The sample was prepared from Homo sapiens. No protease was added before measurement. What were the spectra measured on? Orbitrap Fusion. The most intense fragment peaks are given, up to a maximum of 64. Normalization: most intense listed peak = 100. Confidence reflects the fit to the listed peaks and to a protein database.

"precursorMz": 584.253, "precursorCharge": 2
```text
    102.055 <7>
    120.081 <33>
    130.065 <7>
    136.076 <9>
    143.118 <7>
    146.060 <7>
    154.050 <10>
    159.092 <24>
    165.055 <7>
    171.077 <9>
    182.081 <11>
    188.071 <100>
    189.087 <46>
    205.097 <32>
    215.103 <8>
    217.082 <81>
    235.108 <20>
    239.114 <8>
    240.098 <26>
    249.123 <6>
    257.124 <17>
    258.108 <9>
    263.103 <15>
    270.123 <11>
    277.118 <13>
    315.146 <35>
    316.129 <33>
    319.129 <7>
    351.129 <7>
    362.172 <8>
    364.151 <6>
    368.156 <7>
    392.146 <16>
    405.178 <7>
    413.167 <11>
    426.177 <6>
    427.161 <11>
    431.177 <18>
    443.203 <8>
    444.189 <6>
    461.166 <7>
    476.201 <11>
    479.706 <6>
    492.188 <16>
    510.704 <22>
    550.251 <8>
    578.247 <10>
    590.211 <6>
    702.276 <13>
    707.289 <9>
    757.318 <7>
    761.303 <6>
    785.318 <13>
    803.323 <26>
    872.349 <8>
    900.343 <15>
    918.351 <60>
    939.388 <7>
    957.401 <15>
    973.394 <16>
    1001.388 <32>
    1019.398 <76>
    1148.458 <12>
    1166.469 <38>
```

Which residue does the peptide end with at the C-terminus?
Tryptophan [W].

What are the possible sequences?
SEVDFEQQW 0.99

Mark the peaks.
- 102.055: immonium E
- 120.081: immonium F
- 159.092: immonium W
- 189.087: a2
- 205.097: y1
- 217.082: b2
- 315.146: y2-H2O
- 316.129: y2-NH3
- 362.172: internal-VDF
- 392.146: internal-DFE
- 405.178: internal-FEQ
- 413.167: b4-H2O
- 431.177: b4
- 443.203: y3-H2O
- 444.189: y3-NH3
- 550.251: a5
- 578.247: b5
- 707.289: b6

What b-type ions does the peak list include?
b2, b4, b5 and b6.